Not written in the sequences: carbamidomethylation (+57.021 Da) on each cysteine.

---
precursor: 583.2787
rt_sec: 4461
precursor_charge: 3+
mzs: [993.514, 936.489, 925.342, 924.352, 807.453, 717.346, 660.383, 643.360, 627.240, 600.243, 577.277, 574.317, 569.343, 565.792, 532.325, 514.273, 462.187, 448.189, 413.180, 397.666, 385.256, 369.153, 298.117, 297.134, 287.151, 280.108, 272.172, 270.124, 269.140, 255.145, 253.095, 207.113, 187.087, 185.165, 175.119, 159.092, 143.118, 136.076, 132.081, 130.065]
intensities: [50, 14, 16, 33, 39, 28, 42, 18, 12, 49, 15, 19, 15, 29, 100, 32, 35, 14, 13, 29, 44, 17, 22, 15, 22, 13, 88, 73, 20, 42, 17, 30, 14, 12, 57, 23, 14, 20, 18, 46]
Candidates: {"QWSTDHGEFQFLPR": "99%"}
Chemical formula: C80H110N22O23; Explained intensity: 68%; Backbone bonds with an ion: 10 of 13; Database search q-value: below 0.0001; Protein's organism: Paracoccus denitrificans; Order taken from the database: Q1-W2, S3-D5
Annotation: 159.09 -> immonium W, 175.12 -> y1+, 253.10 -> internal-DH, 255.15 -> y2-NH3+, 272.17 -> y2+, 287.15 -> a2+, 297.13 -> b2-H2O+, 298.12 -> b2-NH3+, 369.15 -> b6-H2O++, 385.26 -> y3+, 397.67 -> b7-H2O++, 462.19 -> b8-H2O++, 532.33 -> y4+, 565.79 -> y9++, 577.28 -> precursor-H2O+++, 600.24 -> b5-H2O+, 643.36 -> y5-NH3+, 660.38 -> y5+, 717.35 -> y12++, 807.45 -> y6+, 924.35 -> b8-NH3+, 936.49 -> y7+, 993.51 -> y8+

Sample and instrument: The sample under study is from Paracoccus denitrificans PD1222. Recorded for this sample: strain: PD1222; material: cells; time: mid-exponential phase; extract: SDS lysate, tryptic peptides (SP3). The proteins had been digested by trypsin. The measurements were made on Q Exactive.